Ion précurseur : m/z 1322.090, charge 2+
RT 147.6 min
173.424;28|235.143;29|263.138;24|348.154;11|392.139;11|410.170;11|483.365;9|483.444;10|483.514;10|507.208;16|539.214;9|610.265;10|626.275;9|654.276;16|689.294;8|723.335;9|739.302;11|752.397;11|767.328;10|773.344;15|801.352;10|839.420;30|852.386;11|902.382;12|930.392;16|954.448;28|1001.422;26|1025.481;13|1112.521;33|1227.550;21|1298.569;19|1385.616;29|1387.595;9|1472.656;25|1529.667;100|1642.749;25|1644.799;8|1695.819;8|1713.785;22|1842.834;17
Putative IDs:
1. YVEDFFEALGSSADSADSSRFLTE (99%)
PTMs: none | Order not fixed by the main ion series: Y1-V2, E3-D4, S19-E24
Assignments:
mz,ion
752.397,y6
839.420,y7
954.448,y8
1025.481,y9
1112.521,y10
1227.550,y11
1298.569,y12
1385.616,y13
1472.656,y14
1529.667,y15
1642.749,y16
1713.785,y17
1842.834,y18
263.138,b2
507.208,b4
654.276,b5
801.352,b6
930.392,b7
1001.422,b8
235.143,a2
773.344,a6
348.154,internal-FEA
410.170,internal-DFF
539.214,internal-EDFF

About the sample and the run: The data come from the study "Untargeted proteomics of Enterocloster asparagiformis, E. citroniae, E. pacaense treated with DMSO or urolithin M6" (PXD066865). Study of urolithin metabolism by gut Enterocloster species. Cultures of E. asparagiformis, E. citroniae and E. pacaense were treated with urolithin M6 or DMSO vehicle, and untargeted proteomics was used to find proteins induced by the urolithin, leading to a 10-hydroxy urolithin dehydroxylase operon (uxd). Proteins were cut into peptides with trypsin. The instrument used was Orbitrap Fusion.